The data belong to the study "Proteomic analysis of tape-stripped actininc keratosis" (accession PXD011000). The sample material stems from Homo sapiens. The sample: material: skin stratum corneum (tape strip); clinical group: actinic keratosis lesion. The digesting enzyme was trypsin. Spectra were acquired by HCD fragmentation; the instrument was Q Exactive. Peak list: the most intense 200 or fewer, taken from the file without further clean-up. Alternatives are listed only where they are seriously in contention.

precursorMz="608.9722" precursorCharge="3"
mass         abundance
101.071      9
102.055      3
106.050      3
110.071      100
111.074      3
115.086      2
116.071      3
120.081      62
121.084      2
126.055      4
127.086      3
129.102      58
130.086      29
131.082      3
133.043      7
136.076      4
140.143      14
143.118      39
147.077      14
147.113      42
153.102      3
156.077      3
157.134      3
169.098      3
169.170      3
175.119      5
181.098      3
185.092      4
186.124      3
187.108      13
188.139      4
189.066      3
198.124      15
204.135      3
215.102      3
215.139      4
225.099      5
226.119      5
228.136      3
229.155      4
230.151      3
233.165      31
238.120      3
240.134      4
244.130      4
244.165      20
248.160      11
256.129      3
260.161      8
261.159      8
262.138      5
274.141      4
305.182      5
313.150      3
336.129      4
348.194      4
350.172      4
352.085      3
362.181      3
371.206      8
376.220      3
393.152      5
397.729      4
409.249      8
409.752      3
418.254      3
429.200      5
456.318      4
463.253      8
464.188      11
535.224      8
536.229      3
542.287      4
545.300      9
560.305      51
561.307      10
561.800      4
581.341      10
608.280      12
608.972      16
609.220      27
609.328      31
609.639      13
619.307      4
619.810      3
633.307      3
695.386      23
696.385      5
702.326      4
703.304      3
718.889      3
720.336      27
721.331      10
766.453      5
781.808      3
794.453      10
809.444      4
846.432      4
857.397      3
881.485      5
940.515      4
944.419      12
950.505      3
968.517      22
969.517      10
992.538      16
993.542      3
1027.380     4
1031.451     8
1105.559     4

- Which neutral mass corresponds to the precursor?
  Mass (neutral) 1823.895 Da, computed as (m/z − 1.00728) × 3.

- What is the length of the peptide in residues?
  The peptide is 17 residues long.

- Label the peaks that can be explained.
  y1 at 147.11 | y2 at 248.16 | y3 at 305.18 | y4 at 376.22 | y5 at 463.25 | y6 at 560.31 | y7 at 720.34 | y8 at 857.40 | y8(2+) at 429.20 | y9 at 944.42 | y10 at 1031.45 | b2 at 215.10 | b3 at 371.21 | b5 at 581.34 | b6 at 695.39 | b6(2+) at 348.19 | b7 at 794.45 | b7(2+) at 397.73 | b8 at 881.49 | b9 at 968.52 | b11(2+) at 633.31 | y1-H2O at 129.10 | y1-NH3 at 130.09 | y2-H2O at 230.15 | y2-NH3(2+) at 116.07 | y6-H2O at 542.29 | y7-H2O at 702.33 | y7-NH3 at 703.30 | y16-H2O(2+) at 846.43 | b4-NH3(2+) at 226.12 | b9-H2O at 950.51 | a2 at 187.11 | a7 at 766.45 | parent(3+) at 608.97 | internal PS at 185.09 | internal SH at 225.10 | internal IN at 228.14 | internal PSA-H2O at 238.12 | internal PSA at 256.13 | internal VSS at 274.14 | internal PSAG at 313.15 | imm(H) at 110.07 | imm(C(cam)) at 133.04 | imm(H) M+1 at 111.07 | y6 M+1 at 561.31 | b6 M+1 at 696.39 | b9 M+1 at 969.52

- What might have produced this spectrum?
  #1 DVRPINVSSHC[Carbamidomethyl]PSAGTK: secure

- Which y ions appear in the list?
  y1, y2, y3, y4, y5, y6, y7, y8, y9 and y10.

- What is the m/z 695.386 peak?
  The annotation at m/z 695.386 is b6, which stands for the first 6 residues (DVRPIN), charge 1+.